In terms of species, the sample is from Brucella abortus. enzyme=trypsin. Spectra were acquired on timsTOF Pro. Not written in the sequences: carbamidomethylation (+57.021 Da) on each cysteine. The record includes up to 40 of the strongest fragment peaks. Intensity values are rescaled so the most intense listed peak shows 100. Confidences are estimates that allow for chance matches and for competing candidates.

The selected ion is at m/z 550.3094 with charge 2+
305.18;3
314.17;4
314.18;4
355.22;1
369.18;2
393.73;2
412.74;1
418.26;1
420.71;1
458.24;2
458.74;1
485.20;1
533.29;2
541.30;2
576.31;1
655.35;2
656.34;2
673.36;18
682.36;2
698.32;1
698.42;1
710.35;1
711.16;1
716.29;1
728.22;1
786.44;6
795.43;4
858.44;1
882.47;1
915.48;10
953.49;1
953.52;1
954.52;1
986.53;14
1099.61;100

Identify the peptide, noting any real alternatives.
LAELPRN[Deamidated]SAK, 99%

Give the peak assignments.
305.18	y3
314.18	b3
369.18	int. PRN[Deamidated]
393.73	y7 2+
458.24	y8 2+
541.30	precursor-H2O 2+
576.31	y5
655.35	y6-H2O
656.34	y6-NH3
673.36	y6
786.44	y7
795.43	b7
882.47	b8
915.48	y8
953.52	b9
954.52	b9 M+1
986.53	y9
1099.61	precursor